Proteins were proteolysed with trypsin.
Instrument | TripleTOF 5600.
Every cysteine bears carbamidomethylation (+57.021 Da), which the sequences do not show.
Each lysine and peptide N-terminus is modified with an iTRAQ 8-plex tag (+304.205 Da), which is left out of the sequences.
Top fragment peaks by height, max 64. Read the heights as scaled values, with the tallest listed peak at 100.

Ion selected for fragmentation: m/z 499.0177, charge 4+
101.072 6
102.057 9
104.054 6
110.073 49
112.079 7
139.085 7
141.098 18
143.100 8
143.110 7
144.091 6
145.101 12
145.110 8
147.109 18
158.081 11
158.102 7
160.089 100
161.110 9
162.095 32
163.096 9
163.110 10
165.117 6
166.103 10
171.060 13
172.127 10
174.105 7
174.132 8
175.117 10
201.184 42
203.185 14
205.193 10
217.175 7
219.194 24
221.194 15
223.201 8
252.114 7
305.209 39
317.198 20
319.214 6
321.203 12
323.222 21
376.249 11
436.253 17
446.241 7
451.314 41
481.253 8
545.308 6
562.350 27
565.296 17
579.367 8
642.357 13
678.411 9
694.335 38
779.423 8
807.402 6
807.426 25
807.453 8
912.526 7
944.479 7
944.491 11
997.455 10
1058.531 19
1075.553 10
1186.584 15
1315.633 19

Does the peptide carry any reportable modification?
Nope.

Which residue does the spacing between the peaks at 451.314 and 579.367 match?
A difference of 128.053 is observed; it matches glutamine (Q), residue mass 128.059.

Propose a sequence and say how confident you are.
  MEELHNQEVQK - almost certain, 99%

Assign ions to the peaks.
imm(Q) at 101.072, imm(M) at 104.054, imm(H) at 110.073, b1 at 436.253, y1 at 451.314, y2-NH3 at 562.350, b2 at 565.296, y2 at 579.367, b3 at 694.335, y10²⁺ at 779.423, b4 at 807.426, b5 at 944.479, b6 at 1058.531, b7 at 1186.584, b8 at 1315.633

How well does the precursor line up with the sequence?
Since the calculated m/z is 499.0213, the error works out to -7.2 ppm.

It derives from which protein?
Non-POU domain-containing octamer-binding protein (Nono, Q99K48), residues 328 to 338.

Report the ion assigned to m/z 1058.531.
m/z 1058.531 corresponds to b6, i.e. the first 6 residues (MEELHN), charge 1+.

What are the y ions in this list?
y1, y2 and y10.